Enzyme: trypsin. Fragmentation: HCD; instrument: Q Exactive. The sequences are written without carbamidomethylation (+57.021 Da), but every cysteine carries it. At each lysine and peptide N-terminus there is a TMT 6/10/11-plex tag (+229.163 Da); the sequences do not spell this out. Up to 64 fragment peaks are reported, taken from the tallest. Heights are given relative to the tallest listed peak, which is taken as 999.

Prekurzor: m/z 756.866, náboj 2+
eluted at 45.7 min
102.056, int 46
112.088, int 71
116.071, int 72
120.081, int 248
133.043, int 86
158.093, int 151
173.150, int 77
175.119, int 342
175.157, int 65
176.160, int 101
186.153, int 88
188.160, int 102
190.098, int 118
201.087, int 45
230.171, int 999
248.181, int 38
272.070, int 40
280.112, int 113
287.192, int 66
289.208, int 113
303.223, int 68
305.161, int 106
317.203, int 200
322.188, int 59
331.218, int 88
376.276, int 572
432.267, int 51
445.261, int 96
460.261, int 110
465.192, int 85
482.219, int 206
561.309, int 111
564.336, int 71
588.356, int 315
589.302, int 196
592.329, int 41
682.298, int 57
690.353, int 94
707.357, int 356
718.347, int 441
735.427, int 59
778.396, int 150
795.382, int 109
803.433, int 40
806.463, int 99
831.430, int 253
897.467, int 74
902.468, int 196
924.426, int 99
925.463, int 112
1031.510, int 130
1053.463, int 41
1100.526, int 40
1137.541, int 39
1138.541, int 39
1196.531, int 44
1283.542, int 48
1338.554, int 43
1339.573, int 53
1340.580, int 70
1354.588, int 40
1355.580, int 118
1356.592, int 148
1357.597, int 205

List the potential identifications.
SE(+14.02)EELAECFR, highly likely, 90%

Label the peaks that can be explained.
[(230.171, "intact tag"), (718.347, "b4+"), (175.119, "y1+"), (831.430, "b5+"), (120.081, "immonium F"), (482.219, "y3+"), (317.203, "b1+"), (902.468, "b6+"), (589.302, "b3+"), (158.093, "y1-NH3+"), (1031.510, "b7+"), (289.208, "a1+"), (561.309, "a3+"), (460.261, "b2+"), (795.382, "y6+"), (305.161, "y2-NH3+"), (924.426, "y7+"), (690.353, "a4+"), (133.043, "immonium C(cam)"), (465.192, "y3-NH3+"), (112.088, "immonium R-NH3"), (322.188, "y2+"), (682.298, "y5+"), (432.267, "a2+"), (102.056, "immonium E"), (1196.531, "y9+"), (1053.463, "y8+"), (803.433, "a5+")]

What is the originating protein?
Troponin C, skeletal muscle (Tnnc2, P20801), residues 92 to 101.

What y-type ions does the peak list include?
y1, y2, y3, y5, y6, y7, y8 and y9.